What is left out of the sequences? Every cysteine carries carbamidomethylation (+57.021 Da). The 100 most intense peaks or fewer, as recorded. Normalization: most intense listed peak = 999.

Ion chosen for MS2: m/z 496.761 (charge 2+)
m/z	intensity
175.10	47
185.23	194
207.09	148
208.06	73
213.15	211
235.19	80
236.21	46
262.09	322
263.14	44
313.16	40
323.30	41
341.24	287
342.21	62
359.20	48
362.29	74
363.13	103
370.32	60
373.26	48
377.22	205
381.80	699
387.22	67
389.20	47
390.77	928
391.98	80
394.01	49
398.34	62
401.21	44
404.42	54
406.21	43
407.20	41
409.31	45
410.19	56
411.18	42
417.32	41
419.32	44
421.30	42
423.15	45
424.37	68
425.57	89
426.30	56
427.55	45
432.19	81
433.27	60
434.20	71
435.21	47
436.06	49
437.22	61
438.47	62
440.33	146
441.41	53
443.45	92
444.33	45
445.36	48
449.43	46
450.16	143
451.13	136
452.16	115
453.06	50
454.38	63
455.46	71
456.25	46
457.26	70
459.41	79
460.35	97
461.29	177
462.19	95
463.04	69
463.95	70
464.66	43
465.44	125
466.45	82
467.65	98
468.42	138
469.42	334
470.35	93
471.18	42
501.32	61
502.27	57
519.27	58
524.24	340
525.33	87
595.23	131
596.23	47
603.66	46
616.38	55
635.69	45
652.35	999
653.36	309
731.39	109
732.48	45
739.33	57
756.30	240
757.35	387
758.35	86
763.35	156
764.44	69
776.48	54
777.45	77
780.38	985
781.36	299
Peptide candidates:
1. IVQGAFDSR (99%)
Modifications: none; Formula: C43H69N13O14; Monoisotopic mass: 991.5087 Da; Explained intensity: 51%; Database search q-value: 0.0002; Taxon: Trypanosoma cruzi; Measured neutral mass: 991.507 Da; Order taken from the database: none
What each peak is:
m/z 652.35: y6
m/z 780.38: y7
m/z 390.77: y7++
m/z 524.24: y4
m/z 469.42: b5
m/z 262.09: y2
m/z 653.36: y6 13C
m/z 781.36: y7 13C
m/z 341.24: b3
m/z 213.15: b2
m/z 377.22: y3
m/z 185.23: a2
m/z 763.35: y7-NH3
m/z 440.33: y8++
m/z 595.23: y5
m/z 731.39: b7
m/z 470.35: b5 13C
m/z 525.33: y4 13C
m/z 764.44: y7-NH3 13C
m/z 398.34: b4
m/z 616.38: b6
m/z 359.20: y3-H2O
m/z 175.10: y1
m/z 596.23: y5 13C
m/z 732.48: b7 13C
m/z 323.30: b3-H2O

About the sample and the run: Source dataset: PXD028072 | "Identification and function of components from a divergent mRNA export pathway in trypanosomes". Organism of origin: Trypanosoma cruzi Dm28c. Conditions of this sample: strain: Dm28c; genotype: wild type. Proteins were subjected to digestion with trypsin. The data come from LTQ Orbitrap XL ETD. MS2 resolution: low (0.5 m/z tolerance).